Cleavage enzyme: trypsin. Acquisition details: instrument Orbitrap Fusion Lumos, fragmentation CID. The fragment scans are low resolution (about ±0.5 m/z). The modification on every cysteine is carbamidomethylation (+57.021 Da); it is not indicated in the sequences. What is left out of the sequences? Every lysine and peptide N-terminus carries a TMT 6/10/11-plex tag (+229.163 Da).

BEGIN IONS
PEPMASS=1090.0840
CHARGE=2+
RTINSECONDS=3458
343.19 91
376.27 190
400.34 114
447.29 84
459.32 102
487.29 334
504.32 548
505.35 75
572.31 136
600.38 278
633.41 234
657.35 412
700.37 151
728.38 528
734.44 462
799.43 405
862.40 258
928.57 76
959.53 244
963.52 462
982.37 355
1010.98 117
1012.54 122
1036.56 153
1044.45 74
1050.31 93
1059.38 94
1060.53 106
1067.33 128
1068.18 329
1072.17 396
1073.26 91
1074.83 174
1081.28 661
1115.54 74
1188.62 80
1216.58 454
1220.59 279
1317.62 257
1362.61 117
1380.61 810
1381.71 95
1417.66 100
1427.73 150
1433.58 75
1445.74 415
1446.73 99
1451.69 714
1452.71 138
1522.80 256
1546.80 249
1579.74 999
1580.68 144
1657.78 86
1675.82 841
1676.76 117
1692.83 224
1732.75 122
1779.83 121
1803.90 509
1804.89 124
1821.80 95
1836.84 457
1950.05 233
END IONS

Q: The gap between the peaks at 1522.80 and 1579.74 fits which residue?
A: The separation is 56.94, consistent with glycine (G) at residue mass 57.02.

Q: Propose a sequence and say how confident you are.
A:
* LGSLGAACEQTQTEGAK	almost certain

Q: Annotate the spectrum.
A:
376.27 y1
447.29 y2
504.32 y3
633.41 y4
734.44 y5
862.40 y6
963.52 y7
1220.59 y9
1380.61 y10
1451.69 y11
1522.80 y12
1579.74 y13
1692.83 y14
1779.83 y15
1836.84 y16
343.19 b1
400.34 b2
487.29 b3
600.38 b4
657.35 b5
728.38 b6
799.43 b7
959.53 b8
1216.58 b10
1317.62 b11
1445.74 b12
1546.80 b13
1675.82 b14
1732.75 b15
1803.90 b16
1362.61 y10-H2O
1433.58 y11-H2O
1427.73 b12-H2O
1657.78 b14-H2O
459.32 a3
572.31 a4
700.37 a6
1060.53 a9
1188.62 a10
1417.66 a12
1081.28 parent-H2O^2+
505.35 y3 M+1
1381.71 y10 M+1
1446.73 b12 M+1
1452.71 y11 M+1
1580.68 y13 M+1
1676.76 b14 M+1
1804.89 b16 M+1

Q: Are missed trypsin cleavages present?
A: Missed cleavages: none.

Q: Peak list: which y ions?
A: y1, y2, y3, y4, y5, y6, y7, y9, y10, y11, y12, y13, y14, y15 and y16.

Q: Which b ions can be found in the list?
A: b1, b2, b3, b4, b5, b6, b7, b8, b10, b11, b12, b13, b14, b15 and b16.